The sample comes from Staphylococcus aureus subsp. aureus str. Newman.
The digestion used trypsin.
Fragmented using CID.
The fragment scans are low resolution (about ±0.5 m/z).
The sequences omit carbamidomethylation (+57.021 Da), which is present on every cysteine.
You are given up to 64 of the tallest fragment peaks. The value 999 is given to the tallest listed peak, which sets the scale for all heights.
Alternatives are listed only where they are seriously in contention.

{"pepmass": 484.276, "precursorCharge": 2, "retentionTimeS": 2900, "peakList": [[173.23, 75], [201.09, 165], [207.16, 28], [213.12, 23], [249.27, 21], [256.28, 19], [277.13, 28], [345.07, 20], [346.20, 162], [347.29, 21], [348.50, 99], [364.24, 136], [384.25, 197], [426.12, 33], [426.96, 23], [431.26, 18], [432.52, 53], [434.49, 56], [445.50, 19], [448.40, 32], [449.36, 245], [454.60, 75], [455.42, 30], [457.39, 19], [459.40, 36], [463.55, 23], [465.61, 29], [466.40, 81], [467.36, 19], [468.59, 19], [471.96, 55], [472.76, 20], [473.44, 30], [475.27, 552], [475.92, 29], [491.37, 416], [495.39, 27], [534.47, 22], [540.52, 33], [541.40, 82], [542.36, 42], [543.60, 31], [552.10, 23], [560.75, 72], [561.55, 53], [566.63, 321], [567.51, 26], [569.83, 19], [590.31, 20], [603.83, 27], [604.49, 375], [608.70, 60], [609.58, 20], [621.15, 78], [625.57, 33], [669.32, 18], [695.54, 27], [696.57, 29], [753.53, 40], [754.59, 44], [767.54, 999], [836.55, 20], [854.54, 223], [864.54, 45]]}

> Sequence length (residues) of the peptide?
The peptide has 9 residues.

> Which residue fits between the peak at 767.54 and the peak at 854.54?
The observed gap, 87.00, agrees with the residue mass of serine (S), 87.03.

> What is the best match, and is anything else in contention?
{"LSYIGSTVK": 0.99}

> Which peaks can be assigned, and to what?
767.54,y7+
475.27,parent-H2O++
491.37,y5+
604.49,y6+
449.36,a4+
854.54,y8+
384.25,y7++
201.09,b2+
346.20,b3-H2O+
364.24,b3+
173.23,a2+
459.40,b4-H2O+
473.44,y5-H2O+
534.47,b5+
836.55,y8-H2O+

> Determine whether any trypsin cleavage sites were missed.
There are none.